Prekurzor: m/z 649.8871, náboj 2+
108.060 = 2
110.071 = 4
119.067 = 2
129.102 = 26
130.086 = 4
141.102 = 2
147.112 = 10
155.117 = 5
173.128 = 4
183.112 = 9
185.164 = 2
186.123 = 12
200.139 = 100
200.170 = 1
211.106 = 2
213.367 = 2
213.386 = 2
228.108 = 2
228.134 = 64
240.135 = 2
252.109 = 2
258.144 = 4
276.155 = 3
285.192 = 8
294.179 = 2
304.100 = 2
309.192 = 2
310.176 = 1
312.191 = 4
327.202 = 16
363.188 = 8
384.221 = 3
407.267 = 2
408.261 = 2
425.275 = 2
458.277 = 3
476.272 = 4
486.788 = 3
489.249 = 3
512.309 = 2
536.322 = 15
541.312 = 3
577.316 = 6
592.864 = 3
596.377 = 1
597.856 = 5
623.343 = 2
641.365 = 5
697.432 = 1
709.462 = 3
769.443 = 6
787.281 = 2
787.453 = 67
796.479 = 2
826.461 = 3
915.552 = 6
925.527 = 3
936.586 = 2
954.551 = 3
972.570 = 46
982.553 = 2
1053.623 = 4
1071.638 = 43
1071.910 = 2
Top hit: NIVGKPLTLSEK
Assignment confidence: near certain, 99%
Mods: none; Calculated mass: 1297.7606 Da; Cleavages seen: 10 of 11; Measured neutral mass: 1297.760 Da; Order not shown by the fragments: P6-L7
Assignments: y1 = 147.11, y2 = 276.16, y3 = 363.19, y4 = 476.27, y5 = 577.32, y7 = 787.45, y8 = 915.55, y8^2+ = 458.28, y9 = 972.57, y9^2+ = 486.79, y10 = 1071.64, y10^2+ = 536.32, y11^2+ = 592.86, b2 = 228.13, b3 = 327.20, b4 = 384.22, b9 = 936.59, b10^2+ = 512.31, y1-18 = 129.10, y1-17 = 130.09, y2-18 = 258.14, y7-18 = 769.44, y9-18 = 954.55, y10-18 = 1053.62, b2-17 = 211.11, b3-18 = 309.19, b3-17 = 310.18, a2 = 200.14, internal GK = 186.12, internal VGK = 285.19, internal PLT-18 = 294.18, internal PLT = 312.19, internal PLTL = 425.28

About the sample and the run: The analysed material came from Maribacter sp. MAR_2009_72. Sample details: strain: MAR_2009_72 (DSM 29384); material: cells; medium: HaHa_100V with 0.3 g/L casamino acids; treatment: galactose; dose: 2 g/L; time: harvest at OD600 0.25. For digestion, trypsin was used. The measurements used Q Exactive HF as the mass spectrometer and HCD for fragmentation.